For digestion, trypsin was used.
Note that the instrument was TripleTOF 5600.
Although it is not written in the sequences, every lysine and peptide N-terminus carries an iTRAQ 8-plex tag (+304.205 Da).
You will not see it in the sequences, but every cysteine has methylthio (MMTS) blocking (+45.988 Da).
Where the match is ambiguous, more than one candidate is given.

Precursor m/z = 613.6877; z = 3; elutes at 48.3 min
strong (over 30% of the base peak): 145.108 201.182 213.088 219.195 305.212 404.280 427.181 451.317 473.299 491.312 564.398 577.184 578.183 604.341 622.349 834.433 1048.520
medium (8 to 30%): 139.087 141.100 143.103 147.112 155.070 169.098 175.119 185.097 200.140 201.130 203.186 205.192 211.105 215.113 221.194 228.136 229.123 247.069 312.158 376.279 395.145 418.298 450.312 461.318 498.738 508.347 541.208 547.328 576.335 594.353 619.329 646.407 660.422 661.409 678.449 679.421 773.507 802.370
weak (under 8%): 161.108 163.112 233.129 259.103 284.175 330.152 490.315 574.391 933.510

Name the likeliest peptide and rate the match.
VSMPDVDLNLK
Chance of being right: 0.99

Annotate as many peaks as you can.
* 451.32 = y1 +K
* 564.40 = y2 +L
* 678.45 = y3 +N
* 404.28 = b1 +V
* 491.31 = b2 +S
* 622.35 = b3 +M
* 834.43 = b5 +PD
* 933.51 = b6 +V
* 1048.52 = b7 +D
* 661.41 = y3-17
* 473.30 = b2-18
* 604.34 = b3-18
* 376.28 = a1
* 594.35 = a3
* 200.14 = int(LN-28)
* 213.09 = int(PD)
* 228.14 = int(LN)
* 427.18 = int(PDVD)
* 305.21 = whole tag

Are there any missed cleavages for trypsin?
No missed sites.

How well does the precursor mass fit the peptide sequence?
Compared with the calculated m/z (613.6884), the error amounts to -1.1 ppm.

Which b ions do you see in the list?
b1, b2, b3, b5, b6 and b7.

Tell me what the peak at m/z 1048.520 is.
The peak at m/z 1048.520 is assigned to b7, which represents the first 7 residues (VSMPDVD), charge 1+.